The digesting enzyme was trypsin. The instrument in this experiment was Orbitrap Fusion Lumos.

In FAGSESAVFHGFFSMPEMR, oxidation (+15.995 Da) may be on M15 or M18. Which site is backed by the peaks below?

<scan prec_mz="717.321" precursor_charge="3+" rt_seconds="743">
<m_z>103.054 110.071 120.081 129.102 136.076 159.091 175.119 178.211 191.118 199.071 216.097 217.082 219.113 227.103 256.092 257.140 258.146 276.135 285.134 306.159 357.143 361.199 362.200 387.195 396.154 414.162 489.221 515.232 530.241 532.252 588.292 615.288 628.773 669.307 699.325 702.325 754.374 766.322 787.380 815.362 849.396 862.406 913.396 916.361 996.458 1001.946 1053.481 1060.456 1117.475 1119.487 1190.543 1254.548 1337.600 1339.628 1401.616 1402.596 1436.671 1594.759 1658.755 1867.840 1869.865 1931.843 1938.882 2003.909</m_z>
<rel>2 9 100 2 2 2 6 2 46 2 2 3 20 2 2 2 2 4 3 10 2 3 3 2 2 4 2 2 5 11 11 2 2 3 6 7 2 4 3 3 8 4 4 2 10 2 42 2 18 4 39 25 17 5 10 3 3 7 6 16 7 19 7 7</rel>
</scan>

The site that agrees with y2 at 306.159 and y4 at 532.252 is M15 and not M18. site: M15 | peptide: FAGSESAVFHGFFSM[+15.9949]PEMR.

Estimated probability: 0.99
Peak identities: 110.071 is Imm-H; 120.081 is Imm-F; 175.119 is y1; 191.118 is a2; 199.071 is int SE-H2O; 216.097 is int AGS; 217.082 is int SE; 219.113 is b2; 227.103 is int PE; 257.140 is int FH-CO; 258.146 is int SAV; 276.135 is b3; 285.134 is int FH; 306.159 is y2; 515.232 is y4-NH3; 532.252 is y4; 702.325 is y6-CH4SO; 766.322 is y6; 849.396 is y7-CH4SO; 913.396 is y7; 996.458 is y8-CH4SO; 1001.946 is y18++; 1053.481 is y9-CH4SO; 1060.456 is y8; 1117.475 is y9; 1190.543 is y10-CH4SO; 1254.548 is y10; 1401.616 is y11; 1436.671 is y12-CH4SO; 1594.759 is y14-CH4SO; 1658.755 is y14; 1867.840 is y17-CH4SO; 1931.843 is y17; 1938.882 is y18-CH4SO